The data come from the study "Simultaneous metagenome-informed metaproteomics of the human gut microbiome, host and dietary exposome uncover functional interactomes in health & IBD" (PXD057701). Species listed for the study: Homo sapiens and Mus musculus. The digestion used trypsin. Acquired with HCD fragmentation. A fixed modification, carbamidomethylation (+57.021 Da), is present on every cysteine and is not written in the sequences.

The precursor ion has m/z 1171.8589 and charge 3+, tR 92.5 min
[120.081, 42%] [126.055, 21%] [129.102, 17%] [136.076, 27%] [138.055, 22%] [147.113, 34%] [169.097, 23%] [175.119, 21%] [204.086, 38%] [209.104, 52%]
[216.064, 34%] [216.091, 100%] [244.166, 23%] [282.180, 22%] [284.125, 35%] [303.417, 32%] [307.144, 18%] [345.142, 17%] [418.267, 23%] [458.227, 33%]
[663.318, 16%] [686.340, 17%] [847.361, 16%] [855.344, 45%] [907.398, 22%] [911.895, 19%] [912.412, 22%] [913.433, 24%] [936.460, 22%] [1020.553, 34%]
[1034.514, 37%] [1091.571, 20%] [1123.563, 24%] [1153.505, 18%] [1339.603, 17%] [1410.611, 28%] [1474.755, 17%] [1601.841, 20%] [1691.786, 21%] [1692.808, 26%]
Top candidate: AHCLSEVEHDTM[Oxidation]PADLPAIAADFVEDQEVCK, 0.90
Formula: C148H229N39O54S3
Intensity explained: 37%
Cleavages seen: 10 of 30
Source protein: Albumin (Alb, P07724)
Protein's organism: Mus musculus
Precursor neutral mass: 3512.555 Da
Residues whose order the peaks leave open: A1-H2, C3-D15, P17-I19, A21-D22, F23-V24, E25-D26, Q27-V29
Matched peaks:
| m/z | ion |
|---|---|
| 209.104 | b2 |
| 855.344 | b15^2+ |
| 120.081 | immonium F |
| 284.125 | PAD internal |
| 147.113 | y1 |
| 1410.611 | y12 |
| 907.398 | y7 |
| 282.180 | LPA internal |
| 1691.786 | y15 |
| 911.895 | b16^2+ |
| 307.144 | y2 |
| 1153.505 | y9 |
| 1339.603 | y11 |
| 129.102 | y1-H2O |
| 663.318 | y5 |